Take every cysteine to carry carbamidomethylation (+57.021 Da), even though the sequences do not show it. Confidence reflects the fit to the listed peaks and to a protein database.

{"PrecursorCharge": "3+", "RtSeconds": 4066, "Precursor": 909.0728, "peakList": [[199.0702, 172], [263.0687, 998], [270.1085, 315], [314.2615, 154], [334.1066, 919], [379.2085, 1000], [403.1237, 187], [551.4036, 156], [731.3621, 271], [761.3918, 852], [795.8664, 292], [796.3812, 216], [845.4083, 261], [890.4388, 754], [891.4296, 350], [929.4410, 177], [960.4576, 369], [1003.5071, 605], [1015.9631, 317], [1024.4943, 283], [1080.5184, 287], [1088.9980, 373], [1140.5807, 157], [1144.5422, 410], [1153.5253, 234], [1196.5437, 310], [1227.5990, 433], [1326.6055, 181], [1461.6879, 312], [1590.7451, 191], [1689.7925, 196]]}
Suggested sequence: M(ox)DASQEQTEVESFSHLEPVADGFR [99%]
Modified residues: oxidation on M1 | Elemental formula: C115H173N31O44S | Calculated monoisotopic mass: 2724.1973 Da | Error: -0.3 ppm | Intensity explained: 87% | Bond coverage: 14 of 23 | Protein match: Catalase-peroxidase (katG, A0A1L9UU10) | Order taken from the database: M1-D2, S4-Q5, T8-E9, S12-F13, P18-D21, G22-R24
Assignments: {"379.2085": "y3", "761.3918": "y7", "890.4388": "y8", "1003.5071": "y9", "1140.5807": "y10", "1227.5990": "y11", "1461.6879": "y13", "731.3621": "y13^2", "1590.7451": "y14", "795.8664": "y14^2", "1689.7925": "y15", "845.4083": "y15^2", "960.4576": "y17^2", "1024.4943": "y18^2", "1088.9980": "y19^2", "1196.5437": "y21^2", "263.0687": "b2", "334.1066": "b3", "1015.9631": "y18-NH3^2", "1080.5184": "y19-NH3^2", "1144.5422": "y20-NH3^2", "199.0702": "b2-CH4SO", "270.1085": "b3-CH4SO", "403.1237": "b4-H2O"}

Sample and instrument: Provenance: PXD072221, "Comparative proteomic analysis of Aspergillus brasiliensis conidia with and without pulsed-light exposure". Species: Aspergillus brasiliensis CBS 101740. Proteins briefly migrated in SDS-PAGE, excised as a single band, cysteines alkylated, trypsin digested; label-free LC-MS/MS on a Q Exactive HF. Experimental condition: strain: CBS 101740; material: conidia; treatment: pulsed light; dose: 1.24 J/cm2. Digestion: trypsin. The mass spectrometer used for acquisition was Q Exactive HF.